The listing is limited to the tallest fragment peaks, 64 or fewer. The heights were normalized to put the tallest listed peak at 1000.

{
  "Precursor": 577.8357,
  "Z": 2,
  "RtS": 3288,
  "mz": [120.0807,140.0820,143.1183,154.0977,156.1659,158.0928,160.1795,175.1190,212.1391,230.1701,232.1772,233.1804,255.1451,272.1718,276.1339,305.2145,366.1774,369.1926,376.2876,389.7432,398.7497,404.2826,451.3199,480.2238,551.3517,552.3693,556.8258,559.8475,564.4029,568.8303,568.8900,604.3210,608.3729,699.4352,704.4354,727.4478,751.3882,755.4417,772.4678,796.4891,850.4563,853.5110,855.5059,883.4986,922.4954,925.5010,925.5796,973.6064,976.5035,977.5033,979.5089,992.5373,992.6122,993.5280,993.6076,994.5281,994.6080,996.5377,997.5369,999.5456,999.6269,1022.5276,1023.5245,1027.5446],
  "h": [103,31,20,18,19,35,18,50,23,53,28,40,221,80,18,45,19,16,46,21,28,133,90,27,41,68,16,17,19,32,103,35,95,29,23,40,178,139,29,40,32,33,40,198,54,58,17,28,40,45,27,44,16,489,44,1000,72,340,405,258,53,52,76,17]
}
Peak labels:
m/z 175.12: y1
m/z 272.17: y2
m/z 604.32: y5
m/z 751.39: y6
m/z 404.28: b1
m/z 551.35: b2
m/z 608.37: b3
m/z 755.44: b4
m/z 883.50: b5
m/z 158.09: y1-NH3
m/z 255.15: y2-NH3
m/z 376.29: a1
m/z 727.45: a4
m/z 855.51: a5
m/z 568.83: parent-H2O++
m/z 480.22: internal-FGFQ
m/z 120.08: imm F
m/z 305.21: whole tag
Top candidate: (tmtpro)-VFGFQPR
Estimated probability: 0.98
Modifications: a TMTpro tag on the N-terminus; Formula: C49[13C]7H84N12[15N]2O12; Theoretical neutral mass: 1153.6569 Da; Precursor error: -0.0 ppm; Protein match: Proteasome assembly chaperone 1 (Psmg1, Q9JK23); Protein positions: 154-160

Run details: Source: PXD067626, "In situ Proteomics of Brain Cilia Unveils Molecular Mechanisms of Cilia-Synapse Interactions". The sample analysed here came from Mus musculus. Sample conditions: extract: streptavidin-enriched biotinylated proteins; fraction: fraction 11. Proteins were cut into peptides with trypsin. Peptide fragmentation: HCD.